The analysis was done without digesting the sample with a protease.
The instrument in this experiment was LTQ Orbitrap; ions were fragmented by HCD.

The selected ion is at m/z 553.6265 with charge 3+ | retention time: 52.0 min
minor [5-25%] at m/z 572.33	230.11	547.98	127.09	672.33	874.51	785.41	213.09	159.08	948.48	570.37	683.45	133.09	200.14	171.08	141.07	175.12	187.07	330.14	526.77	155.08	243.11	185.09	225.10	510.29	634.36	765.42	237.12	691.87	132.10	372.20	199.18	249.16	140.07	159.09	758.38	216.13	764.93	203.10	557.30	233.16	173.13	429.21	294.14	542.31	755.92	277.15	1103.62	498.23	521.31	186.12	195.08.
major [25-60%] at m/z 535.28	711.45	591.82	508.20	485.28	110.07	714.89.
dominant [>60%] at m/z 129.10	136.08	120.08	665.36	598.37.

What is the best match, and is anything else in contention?
ETVFLPREDHLFR - 99%

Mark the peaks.
120.08 imm. F, 665.36 y10^2+, 535.28 y8^2+, 591.82 y9^2+, 110.07 imm. H, 714.89 y11^2+, 572.33 y4, 213.09 b2-18, 175.12 y1, 526.77 y8-17^2+, 203.10 a2, 498.23 PRED internal